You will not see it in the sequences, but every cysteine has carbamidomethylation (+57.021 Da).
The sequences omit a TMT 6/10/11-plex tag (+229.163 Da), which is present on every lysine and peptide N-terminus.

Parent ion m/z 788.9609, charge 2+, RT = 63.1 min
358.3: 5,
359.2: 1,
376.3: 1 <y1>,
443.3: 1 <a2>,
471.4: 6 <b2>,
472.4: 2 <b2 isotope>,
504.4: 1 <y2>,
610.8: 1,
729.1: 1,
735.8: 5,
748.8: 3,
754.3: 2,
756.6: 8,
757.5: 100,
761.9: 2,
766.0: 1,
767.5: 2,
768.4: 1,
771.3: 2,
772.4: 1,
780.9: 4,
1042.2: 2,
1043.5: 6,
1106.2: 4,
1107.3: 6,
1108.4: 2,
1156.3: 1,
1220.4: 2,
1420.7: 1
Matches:
1. QLPGSM(+15.99)TIQK (confidence 90%)
PTMs: oxidation on M6
Error: +0.8 ppm
From protein: Tubulin-specific chaperone E (TBCE, Q15813)
Protein positions: 464-473
Measured neutral mass: 1575.907 Da

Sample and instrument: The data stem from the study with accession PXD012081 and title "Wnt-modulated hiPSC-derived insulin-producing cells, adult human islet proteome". Derived from Homo sapiens. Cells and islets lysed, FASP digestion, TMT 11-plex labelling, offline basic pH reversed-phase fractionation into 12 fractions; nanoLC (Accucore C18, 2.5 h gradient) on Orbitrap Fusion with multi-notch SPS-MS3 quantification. The sample: run type: fraction series; material: hiPSC-derived pancreatic endocrine cells and adult pancreatic islets (mixed in TMT pool); extract: basic pH reversed-phase peptide fraction. The digest was prepared with trypsin. Measured on Orbitrap Fusion (CID). MS2 resolution: low (0.5 m/z tolerance).